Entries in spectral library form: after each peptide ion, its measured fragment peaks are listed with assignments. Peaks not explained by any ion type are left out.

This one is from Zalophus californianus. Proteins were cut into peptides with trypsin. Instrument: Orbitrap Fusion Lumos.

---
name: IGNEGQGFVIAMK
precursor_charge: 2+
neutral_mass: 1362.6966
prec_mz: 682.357
ms2:
  120.081: 8036  # imm F
  129.102: 10000  # y1-18
  130.086: 3625  # y1-17
  143.118: 2428  # a2
  147.113: 7304  # y1
  171.113: 4077  # b2
  278.154: 3770  # y2
  285.157: 3128  # b3
  301.116: 2238  # internal-GNE
  304.167: 1748  # internal-GFV
  349.192: 6600  # y3
  462.276: 4476  # y4
  561.342: 2195  # y5
  765.437: 7649  # y7
  893.495: 2191  # y8
  950.518: 9640  # y9
  1079.558: 2574  # y10
  1250.629: 4053  # y12
Match probability: 0.99

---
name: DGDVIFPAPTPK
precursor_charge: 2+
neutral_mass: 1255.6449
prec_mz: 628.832
ms2:
  120.081: 6036  # imm F
  129.103: 3654  # y1-18
  130.087: 1049  # y1-17
  147.113: 2142  # y1
  173.056: 1386  # b2
  226.156: 1010  # y2-18
  244.167: 3390  # y2
  288.084: 10000  # b3
  359.160: 2995  # a4
  367.199: 1381  # internal-PAPT
  387.154: 3741  # b4
  413.221: 878  # internal-FPAP
  424.258: 1943  # y4-18
  442.268: 2613  # y4
  472.243: 1142  # a5
  500.236: 756  # b5
  513.305: 826  # y5
  610.359: 8480  # y6
  757.427: 7295  # y7
  870.511: 4805  # y8
Match probability: 0.99

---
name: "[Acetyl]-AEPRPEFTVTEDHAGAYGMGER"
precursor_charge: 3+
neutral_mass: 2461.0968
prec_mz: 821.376
ms2:
  175.119: 1387  # y1
  209.104: 659  # internal-HA
  225.098: 711  # internal-DH-28
  253.093: 655  # internal-DH
  344.157: 422  # y3-17
  346.125: 569  # internal-TED
  524.736: 1234  # y10^2+
  549.247: 1290  # y5
  582.251: 409  # y11^2+
  697.297: 374  # y13^2+
  712.309: 1768  # y6
  722.347: 871  # b6
  740.678: 409  # y20^3+
  741.011: 781  # y20^3+ iso1
  776.359: 1099  # b13^2+
  783.348: 1288  # y7
  811.877: 645  # b14^2+
  812.383: 771  # b14^2+ iso1
  815.371: 411  # p-18^3+
  815.703: 703  # p-17^3+
  840.370: 10000  # y8
  869.415: 1091  # b7
  875.908: 462  # b16^2+
  911.406: 7456  # y9
  942.471: 422  # a8
  952.455: 959  # b8-18
  970.463: 1830  # b8
  1041.536: 861  # a9
  1048.463: 1846  # y10
  1069.531: 1865  # b9
  1163.490: 798  # y11
  1170.581: 701  # b10
  1271.627: 654  # a11
  1292.532: 611  # y12
  1299.623: 1108  # b11
  1393.587: 662  # y13
  1414.651: 6543  # b12
Match probability: 0.99

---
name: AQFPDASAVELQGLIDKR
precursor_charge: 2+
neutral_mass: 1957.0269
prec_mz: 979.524
ms2:
  175.119: 2910  # y1
  183.076: 2732  # b2-17
  200.103: 8276  # b2
  213.087: 1799  # internal-PD
  225.124: 833  # internal-EL-18
  243.133: 677  # internal-EL
  284.124: 2307  # internal-PDA
  303.214: 9165  # y2
  347.171: 1971  # b3
  360.157: 846  # internal-FPD
  371.155: 1354  # internal-PDAS
  442.193: 1737  # internal-PDASA
  541.262: 823  # internal-PDASAV
  700.403: 854  # y13^2+
  701.429: 2175  # y6
  806.437: 4053  # y15^2+
  829.490: 2966  # y7
  879.967: 1622  # y16^2+
  942.573: 3296  # y8
  1071.613: 5684  # y9
  1170.680: 4165  # y10
  1241.717: 3545  # y11
  1328.753: 4949  # y12
  1399.782: 2742  # y13
  1514.809: 1366  # y14
  1611.865: 10000  # y15
  1758.934: 1290  # y16
Match probability: 0.99

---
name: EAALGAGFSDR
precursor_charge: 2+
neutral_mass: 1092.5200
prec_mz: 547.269
ms2:
  120.080: 1428  # imm F
  143.118: 836  # internal-LG-28
  171.113: 541  # internal-LG
  173.092: 1149  # a2
  175.119: 2317  # y1
  183.076: 793  # b2-18
  201.087: 1865  # b2
  242.150: 401  # internal-ALG
  254.114: 810  # b3-18
  272.125: 2067  # b3
  424.220: 695  # b5-18
  524.247: 483  # y4
  581.269: 3057  # y5
  652.306: 1981  # y6
  709.327: 10000  # y7
  822.412: 2330  # y8
  893.448: 1719  # y9
Match probability: 0.99